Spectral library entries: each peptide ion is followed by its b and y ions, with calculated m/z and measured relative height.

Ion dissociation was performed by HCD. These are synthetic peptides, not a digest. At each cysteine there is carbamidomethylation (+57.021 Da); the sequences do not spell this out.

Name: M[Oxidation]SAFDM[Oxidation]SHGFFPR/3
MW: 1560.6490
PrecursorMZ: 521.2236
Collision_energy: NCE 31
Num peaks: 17
175.119 9 y1
235.075 23 b2
272.172 14 y2
306.112 8 b3
380.698 17 y6(2+)
419.240 14 y3
424.214 8 y7(2+)
497.732 31 y8(2+)
555.245 90 y9(2+)
566.309 12 y4
623.330 57 y5
628.779 100 y10(2+)
664.298 58 y11(2+)
707.814 33 y12(2+)
760.389 21 y6
847.421 19 y7
1109.483 3 y9

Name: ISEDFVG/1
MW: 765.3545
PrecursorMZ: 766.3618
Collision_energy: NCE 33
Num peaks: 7
175.108 18 y2
201.123 55 b2
322.176 7 y3
330.166 11 b3
445.193 100 b4
592.261 30 b5
691.330 9 b6

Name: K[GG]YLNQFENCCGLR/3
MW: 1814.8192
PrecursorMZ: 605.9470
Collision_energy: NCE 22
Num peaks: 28
136.074 2 immonium Y
175.119 14 y1
253.131 2 y4(2+)
288.203 5 y2
317.171 5 b4(2+)
333.147 11 y5(2+)
345.224 20 y3
381.201 23 b5(2+)
390.168 18 y6(2+)
406.208 10 b2
454.689 6 y7(2+)
505.255 38 y4
528.224 20 y8(2+)
576.278 9 b8(2+)
592.253 4 y9(2+)
633.336 17 b4
649.274 6 y10(2+)
656.293 10 b9(2+)
665.286 38 y5
705.816 7 y11(2+)
761.394 79 b5
764.819 2 b11(2+)
779.329 100 y6
821.361 3 b12(2+)
908.371 66 y7
1037.505 13 b7
1055.440 16 y8
1151.548 3 b8

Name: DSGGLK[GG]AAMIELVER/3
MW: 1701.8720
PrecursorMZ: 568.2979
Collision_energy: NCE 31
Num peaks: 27
175.119 12 y1
203.066 10 b2
258.661 3 y4(2+)
304.162 14 y2
317.109 6 b4
379.724 6 y6(2+)
403.230 31 y3
407.706 3 b8(2+)
430.193 6 b5
473.227 3 b9(2+)
516.314 51 y4
529.769 2 b10(2+)
637.350 8 y10(2+)
645.357 100 y5
672.331 7 b6
693.892 4 y11(2+)
722.403 3 y12(2+)
743.368 9 b7
750.914 6 y13(2+)
758.441 48 y6
814.405 28 b8
889.481 20 y7
945.446 45 b9
960.518 11 y8
1031.555 11 y9
1058.530 6 b10
1187.573 4 b11

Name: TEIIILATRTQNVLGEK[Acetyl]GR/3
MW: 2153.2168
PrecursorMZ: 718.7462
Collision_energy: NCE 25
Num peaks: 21
231.098 34 b2
344.182 33 b3
457.266 24 b4
531.289 3 y4
570.350 15 b5
588.310 23 y5
620.867 2 b11(2+)
650.360 12 y11(2+)
677.888 11 b12(2+)
683.434 3 b6
700.884 31 y12(2+)
701.394 32 y6
727.422 13 b13(2+)
736.402 62 y13(2+)
792.944 100 y14(2+)
800.462 2 y7
849.487 100 y15(2+)
906.029 63 y16(2+)
962.571 51 y17(2+)
1143.612 2 y10
1240.726 2 b11